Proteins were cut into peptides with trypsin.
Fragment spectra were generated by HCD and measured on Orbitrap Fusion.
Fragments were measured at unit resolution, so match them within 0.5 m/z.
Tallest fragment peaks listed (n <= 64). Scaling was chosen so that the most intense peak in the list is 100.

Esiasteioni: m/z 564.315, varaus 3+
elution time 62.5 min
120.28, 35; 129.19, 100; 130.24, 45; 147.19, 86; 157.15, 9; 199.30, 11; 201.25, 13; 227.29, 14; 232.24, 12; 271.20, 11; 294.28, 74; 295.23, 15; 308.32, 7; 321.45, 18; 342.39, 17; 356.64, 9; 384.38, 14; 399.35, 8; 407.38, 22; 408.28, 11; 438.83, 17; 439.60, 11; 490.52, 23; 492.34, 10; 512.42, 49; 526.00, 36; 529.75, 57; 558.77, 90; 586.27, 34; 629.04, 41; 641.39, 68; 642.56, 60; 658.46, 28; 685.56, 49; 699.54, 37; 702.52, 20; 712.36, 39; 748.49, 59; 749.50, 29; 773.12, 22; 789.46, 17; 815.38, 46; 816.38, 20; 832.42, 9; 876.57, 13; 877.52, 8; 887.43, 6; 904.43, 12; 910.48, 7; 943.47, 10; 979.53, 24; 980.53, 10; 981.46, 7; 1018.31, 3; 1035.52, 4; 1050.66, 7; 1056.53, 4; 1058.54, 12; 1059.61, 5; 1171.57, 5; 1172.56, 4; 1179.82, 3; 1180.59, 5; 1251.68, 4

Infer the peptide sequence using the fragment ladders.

The neutral mass calculated from the precursor m/z 564.315 and charge 3+ is 1689.923 Da.

Here is the y series, read from the C-terminus and starting from water plus a proton (19.018):
y1 147.19: +128.17 = K/Q
y2 294.28: +147.09 = F
y3 407.38: +113.10 = L/I
y? 748.49: +341.11 = a gap, not read here
y? 876.57: +128.08 = K/Q
y? 979.53: +102.96 = C
y? 1050.66: +71.13 = A
y? 1179.82: +129.16 = E
Remaining mass between the last y ion and MH+: 511.11 = a gap, not read here

Reading from the N-terminal end, the b series starts at a proton (1.007):
b2 271.20: +270.19 = a gap that could be N + R
b3 384.38: +113.18 = L/I
b4 512.42: +128.04 = K/Q
b5 641.39: +128.97 = E
b6 712.36: +70.97 = A
b7 815.38: +103.02 = C
b8 943.47: +128.09 = K/Q
b9 1058.54: +115.07 = D
b10 1171.57: +113.03 = L/I

Across the two ladders, b 1171.57 to the complement of y 407.38: 112.99 = L/I

Partial sequence: [270.19]L(K/Q)EAC(K/Q)DLLLF(K/Q). Any L could be I.

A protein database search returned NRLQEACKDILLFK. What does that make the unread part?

NR accounts for the 270.19 gap (calc. 270.144).
Calculated mass 1689.924 Da; observed 1689.923 Da.

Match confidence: very strong
Peak labels:
120.28	immonium F
129.19	y1-H2O
147.19	y1
271.20	b2
294.28	y2
321.45	b5 2+ or y8-H2O 3+
356.64	b6 2+
384.38	b3
399.35	b7-H2O 2+
407.38	y3
438.83	y7 2+
490.52	y8 2+
512.42	b4
526.00	y9 2+
529.75	b9 2+
558.77	precursor-H2O 3+
586.27	b10 2+
641.39	b5
699.54	b12 2+
712.36	b6
748.49	y6
749.50	y6 M+1
773.12	b13 2+
815.38	b7
816.38	b7 M+1
876.57	y7
877.52	y7 M+1
943.47	b8
979.53	y8
980.53	y8 M+1
1050.66	y9
1058.54	b9
1059.61	b9 M+1
1171.57	b10
1172.56	b10 M+1
1179.82	y10